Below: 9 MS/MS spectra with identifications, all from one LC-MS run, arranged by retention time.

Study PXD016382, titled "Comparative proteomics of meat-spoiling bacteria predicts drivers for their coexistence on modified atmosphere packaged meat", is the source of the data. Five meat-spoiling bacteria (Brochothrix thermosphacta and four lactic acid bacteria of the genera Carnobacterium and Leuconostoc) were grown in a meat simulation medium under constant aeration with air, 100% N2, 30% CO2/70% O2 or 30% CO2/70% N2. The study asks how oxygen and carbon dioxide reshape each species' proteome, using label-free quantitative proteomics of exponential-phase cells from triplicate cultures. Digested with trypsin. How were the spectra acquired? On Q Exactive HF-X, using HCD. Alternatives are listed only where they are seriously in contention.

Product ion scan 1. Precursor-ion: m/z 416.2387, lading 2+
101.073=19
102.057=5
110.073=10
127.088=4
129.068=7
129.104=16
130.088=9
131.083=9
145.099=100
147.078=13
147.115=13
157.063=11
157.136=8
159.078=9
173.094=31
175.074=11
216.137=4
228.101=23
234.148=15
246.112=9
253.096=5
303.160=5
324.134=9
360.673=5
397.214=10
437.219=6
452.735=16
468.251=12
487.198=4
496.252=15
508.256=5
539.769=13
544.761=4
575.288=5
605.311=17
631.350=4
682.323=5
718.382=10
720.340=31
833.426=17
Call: LSENLQK, probability 90%
Modified residues: none
Molecular formula: C35H62N10O13
Calculated mass: 830.4498 Da
Explained intensity: 10%
Bond coverage: 3 of 6
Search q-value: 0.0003
Assigned peaks: y1 147.115, y5 631.350, y6 718.382, y1-H2O 129.104, y1-NH3 130.088

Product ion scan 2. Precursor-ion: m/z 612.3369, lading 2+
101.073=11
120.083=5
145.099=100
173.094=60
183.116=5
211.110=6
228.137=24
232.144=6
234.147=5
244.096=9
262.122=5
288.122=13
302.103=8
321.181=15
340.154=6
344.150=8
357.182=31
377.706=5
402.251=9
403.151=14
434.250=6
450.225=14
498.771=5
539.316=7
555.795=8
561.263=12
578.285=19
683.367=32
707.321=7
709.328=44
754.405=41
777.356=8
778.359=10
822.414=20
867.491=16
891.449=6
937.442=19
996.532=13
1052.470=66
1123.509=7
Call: LNELAGSHGIGR, probability 99%
Modified residues: none
Molecular formula: C51H86N18O17
Calculated mass: 1222.6418 Da
Explained intensity: 33%
Bond coverage: 8 of 11
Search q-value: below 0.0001
Assigned peaks: y2 232.144, y4 402.251, y5 539.316, y7 683.367, y8 754.405, y8²⁺ 377.706, y9 867.491, y9²⁺ 434.250, y10 996.532, y10²⁺ 498.771, y11²⁺ 555.795, b2 228.137, b3 357.182, b8 822.414, b2-NH3 211.110, b3-NH3 340.154
Likely interfering peptide: TADDLMQESSK, 2+, precursor 612.78. Ions: b2 173.094, y2 234.147, b3 288.122, y3 321.181, b4 403.151, y4 450.225, y5 578.285, y6 709.328, y8 937.442, y9 1052.470, y10 1123.509

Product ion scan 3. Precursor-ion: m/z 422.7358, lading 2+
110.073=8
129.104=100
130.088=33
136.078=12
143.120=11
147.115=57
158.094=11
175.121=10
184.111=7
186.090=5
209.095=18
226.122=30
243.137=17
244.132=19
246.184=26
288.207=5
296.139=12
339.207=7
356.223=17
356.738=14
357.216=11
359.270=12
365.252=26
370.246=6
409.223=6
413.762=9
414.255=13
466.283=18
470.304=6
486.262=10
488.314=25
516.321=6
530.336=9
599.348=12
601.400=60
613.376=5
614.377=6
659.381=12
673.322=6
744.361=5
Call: NAEEILR, probability 85% or NAEELIR, probability 5%
These differ only by I and L, which have the same mass.
Modified residues: none
Molecular formula: C35H61N11O13
Calculated mass: 843.4450 Da
Explained intensity: 8%
Bond coverage: 4 of 6
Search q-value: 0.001
Assigned peaks (first sequence): y1 175.121, y2 288.207, y4 530.336, y5 659.381, b2 186.090, a2 158.094

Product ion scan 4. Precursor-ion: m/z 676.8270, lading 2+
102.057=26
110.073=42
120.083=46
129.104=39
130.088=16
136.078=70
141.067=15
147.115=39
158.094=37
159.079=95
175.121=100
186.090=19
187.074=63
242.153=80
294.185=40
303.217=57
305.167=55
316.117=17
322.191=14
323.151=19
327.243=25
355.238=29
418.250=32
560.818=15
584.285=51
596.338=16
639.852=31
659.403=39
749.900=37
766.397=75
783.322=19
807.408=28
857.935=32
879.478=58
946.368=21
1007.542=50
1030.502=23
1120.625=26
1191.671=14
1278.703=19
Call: NAHMDDVYLFK, probability 99%
Modified residues: none
Molecular formula: C61H89N15O18S
Calculated mass: 1351.6231 Da
Explained intensity: 30%
Bond coverage: 5 of 10
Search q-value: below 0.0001
Assigned peaks: y1 147.115, y2 294.185, y8 1030.502, y9²⁺ 584.285, b2 186.090, b3 323.151, b7 783.322, y1-H2O 129.104, y1-NH3 130.088, a2 158.094, Imm-H 110.073, Imm-F 120.083, Imm-Y 136.078
Likely interfering peptide: NAETDGYSALQLGYQDKR, 3+, precursor 677.00. Ions: y1 175.121, y2 303.217, y6 766.397, y7 879.478, y8 1007.542, y9 1120.625, y11 1278.703

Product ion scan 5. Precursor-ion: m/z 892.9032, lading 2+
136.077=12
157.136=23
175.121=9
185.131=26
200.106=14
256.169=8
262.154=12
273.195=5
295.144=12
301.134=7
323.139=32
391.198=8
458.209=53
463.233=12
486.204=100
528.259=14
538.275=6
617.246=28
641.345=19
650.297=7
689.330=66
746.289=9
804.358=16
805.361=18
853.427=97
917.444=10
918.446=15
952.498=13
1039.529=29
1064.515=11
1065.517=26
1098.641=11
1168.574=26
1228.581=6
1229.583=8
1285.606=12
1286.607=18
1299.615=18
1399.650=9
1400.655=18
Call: [Gln->pyro-Glu]-QPGGYMESVPDLHESR, probability 90%
Modified residues: cyclisation to pyroglutamate on the N-terminus
Molecular formula: C76H113N21O27S
Calculated mass: 1783.7835 Da
Explained intensity: 60%
Bond coverage: 11 of 15
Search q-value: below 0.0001
Assigned peaks: y1 175.121, y2 262.154, y3 391.198, y4 528.259, y5 641.345, y7 853.427, y8 952.498, y9 1039.529, y10 1168.574, y11 1299.615, b4 323.139, b5 486.204, b6 617.246, b7 746.289, a4 295.144, a5 458.209, PDLH internal 463.233, Imm-Y 136.077

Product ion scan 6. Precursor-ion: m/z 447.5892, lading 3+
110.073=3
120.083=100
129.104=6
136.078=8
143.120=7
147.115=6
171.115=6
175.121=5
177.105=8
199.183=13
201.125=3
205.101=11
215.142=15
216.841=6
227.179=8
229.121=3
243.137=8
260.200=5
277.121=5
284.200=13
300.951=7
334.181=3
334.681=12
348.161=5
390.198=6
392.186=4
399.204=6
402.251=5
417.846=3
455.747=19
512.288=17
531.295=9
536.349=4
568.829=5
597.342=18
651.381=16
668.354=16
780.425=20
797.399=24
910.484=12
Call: FGLLIEHENIR, probability 99%
Modified residues: none
Molecular formula: C61H97N17O17
Calculated mass: 1339.7248 Da
Explained intensity: 77%
Bond coverage: 9 of 10
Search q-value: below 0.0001
Assigned peaks: y1 175.121, y3 402.251, y4 531.295, y5 668.354, y5²⁺ 334.681, y6 797.399, y6²⁺ 399.204, y7 910.484, y7²⁺ 455.747, y8²⁺ 512.288, y9²⁺ 568.829, y10²⁺ 597.342, b2 205.101, y6-H2O²⁺ 390.198, a2 177.105, GL-CO internal 143.120, GL internal 171.115, LL-CO internal 199.183, IE-CO internal 215.142, LL internal 227.179, IE internal 243.137, GLL internal 284.200, Imm-H 110.073, Imm-F 120.083

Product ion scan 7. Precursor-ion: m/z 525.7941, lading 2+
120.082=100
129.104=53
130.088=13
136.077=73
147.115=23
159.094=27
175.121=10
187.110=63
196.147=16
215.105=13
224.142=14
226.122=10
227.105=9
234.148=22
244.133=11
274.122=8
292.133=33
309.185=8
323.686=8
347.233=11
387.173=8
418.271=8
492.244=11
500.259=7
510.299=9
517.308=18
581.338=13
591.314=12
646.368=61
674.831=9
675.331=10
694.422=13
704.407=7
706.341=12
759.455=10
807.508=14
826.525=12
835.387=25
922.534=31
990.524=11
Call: AGYLPMSALK, probability 90%
Modified residues: none
Molecular formula: C48H79N11O13S
Calculated mass: 1049.5580 Da
Explained intensity: 37%
Bond coverage: 4 of 9
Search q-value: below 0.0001
Assigned peaks: y1 147.115, y4 418.271, y6 646.368, y6²⁺ 323.686, y7 759.455, b3 292.133, y1-H2O 129.104, y1-NH3 130.088, b3-H2O 274.122, PMSA internal 387.173, PMSAL internal 500.259, Imm-Y 136.077
Likely interfering peptide: KDLLAYLSK, 2+, precursor 525.82. Ions: y2 234.148, b2 244.133, y3 347.233, y4 510.299, y5 581.338, y6 694.422, b6 704.407, y7 807.508, y8 922.534

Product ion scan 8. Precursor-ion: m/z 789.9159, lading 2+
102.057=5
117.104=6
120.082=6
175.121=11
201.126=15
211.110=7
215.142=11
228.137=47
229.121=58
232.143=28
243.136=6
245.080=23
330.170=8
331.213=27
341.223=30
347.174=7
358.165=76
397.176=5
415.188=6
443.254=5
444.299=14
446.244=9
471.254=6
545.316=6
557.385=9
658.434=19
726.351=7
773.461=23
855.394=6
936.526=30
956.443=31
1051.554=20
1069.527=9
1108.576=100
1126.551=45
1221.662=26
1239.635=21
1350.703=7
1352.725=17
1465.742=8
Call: IDELGDYDTLIVGR, probability 99%
Modified residues: none
Molecular formula: C69H111N17O25
Calculated mass: 1577.7937 Da
Explained intensity: 68%
Bond coverage: 13 of 13
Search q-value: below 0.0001
Assigned peaks: y1 175.121, y2 232.143, y3 331.213, y4 444.299, y5 557.385, y6 658.434, y7 773.461, y8 936.526, y9 1051.554, y10 1108.576, y11 1221.662, y12 1350.703, y13 1465.742, b2 229.121, b3 358.165, b4 471.254, b2-H2O 211.110, a2 201.126, a3 330.170, a4 443.254, TL internal 215.142, EL internal 243.136, DE internal 245.080, DELG internal 415.188, Imm-E 102.057
Likely interfering peptide: VQLLGITETSFSER, 2+, precursor 790.43. Ions: b2 228.137, b3 341.223, y6 726.351, y7 855.394, y8 956.443, y9 1069.527, y10 1126.551, y11 1239.635, y12 1352.725

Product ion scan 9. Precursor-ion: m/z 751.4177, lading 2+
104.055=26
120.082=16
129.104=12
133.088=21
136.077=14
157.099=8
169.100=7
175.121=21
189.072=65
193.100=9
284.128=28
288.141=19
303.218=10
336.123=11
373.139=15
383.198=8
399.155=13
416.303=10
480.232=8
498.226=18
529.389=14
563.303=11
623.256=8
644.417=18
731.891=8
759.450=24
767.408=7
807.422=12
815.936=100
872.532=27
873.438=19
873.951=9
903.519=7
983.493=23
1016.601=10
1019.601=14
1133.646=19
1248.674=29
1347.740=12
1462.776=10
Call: DEQILNLLGLAM[Oxidation]R, probability 90%
Modified residues: oxidation on M12
Molecular formula: C64H112N18O21S
Calculated mass: 1500.7970 Da
Explained intensity: 12%
Bond coverage: 5 of 12
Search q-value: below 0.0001
Assigned peaks: y1 175.121, y5 563.303, y8 903.519, y9 1016.601, b3 373.139, Imm-M 104.055